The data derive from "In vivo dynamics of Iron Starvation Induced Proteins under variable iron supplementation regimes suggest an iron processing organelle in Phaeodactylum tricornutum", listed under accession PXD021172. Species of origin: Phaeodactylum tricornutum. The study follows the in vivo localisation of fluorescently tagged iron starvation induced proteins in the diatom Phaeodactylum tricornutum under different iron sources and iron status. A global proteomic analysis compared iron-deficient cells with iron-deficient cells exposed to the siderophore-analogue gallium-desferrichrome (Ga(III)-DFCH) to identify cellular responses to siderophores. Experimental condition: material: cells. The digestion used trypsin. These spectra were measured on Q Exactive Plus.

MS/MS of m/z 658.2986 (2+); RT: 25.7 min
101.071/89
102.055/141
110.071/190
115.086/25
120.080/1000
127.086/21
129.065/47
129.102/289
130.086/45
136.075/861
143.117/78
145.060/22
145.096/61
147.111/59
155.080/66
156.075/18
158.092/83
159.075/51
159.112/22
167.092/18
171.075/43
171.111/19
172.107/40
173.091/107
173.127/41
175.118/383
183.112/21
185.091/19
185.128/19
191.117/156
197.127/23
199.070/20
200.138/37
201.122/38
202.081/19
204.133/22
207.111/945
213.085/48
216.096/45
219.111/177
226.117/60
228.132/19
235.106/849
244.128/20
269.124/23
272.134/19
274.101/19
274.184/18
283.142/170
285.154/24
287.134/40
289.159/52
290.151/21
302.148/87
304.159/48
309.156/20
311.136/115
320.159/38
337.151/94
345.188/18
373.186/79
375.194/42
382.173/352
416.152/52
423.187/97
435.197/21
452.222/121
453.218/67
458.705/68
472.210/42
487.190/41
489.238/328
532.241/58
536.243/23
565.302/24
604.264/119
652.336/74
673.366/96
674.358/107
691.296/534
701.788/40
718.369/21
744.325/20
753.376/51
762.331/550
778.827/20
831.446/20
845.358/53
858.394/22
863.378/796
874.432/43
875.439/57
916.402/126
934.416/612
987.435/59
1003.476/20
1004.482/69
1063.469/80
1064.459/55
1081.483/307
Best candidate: AYFATASDNAER (0.99)
Modified residues: none
Formula: C56H82N16O21
Precursor mass error: -1.1 ppm
Bonds covered: 10 of 11
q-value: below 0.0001
Observed mass: 1314.583 Da
Order not shown by the fragments: A1-Y2
Labelled peaks: {"y1 +R": 175.118, "y2 +E": 304.159, "y3 +A": 375.194, "y4 +N": 489.238, "y5 +D": 604.264, "y6 +S": 691.296, "y7 +A": 762.331, "y8 +T": 863.378, "y9 +A": 934.416, "y10 +F": 1081.483, "b2 +AY": 235.106, "b3 +F": 382.173, "y1-NH3": 158.092, "y2-NH3": 287.134, "y4-NH3": 472.210, "y7-H2O": 744.325, "y8-H2O 2+": 423.187, "y9-H2O": 916.402, "y9-H2O 2+": 458.705, "y10-H2O": 1063.469, "y10-NH3": 1064.459, "y10-H2O 2+": 532.241, "b4-H2O": 435.197, "b5-H2O": 536.243, "a2": 207.111, "int AT-CO": 145.096, "int AT-H2O": 155.080, "int AS": 159.075, "int AT": 173.091, "int FA-CO": 191.117, "int FA": 219.111, "int ATA-H2O": 226.117, "int ATA": 244.128, "int ASD": 274.101, "int YF-CO": 283.142, "int FAT-H2O": 302.148, "int YF": 311.136, "int FAT": 320.159, "immonium E": 102.055, "immonium F": 120.080, "immonium Y": 136.075}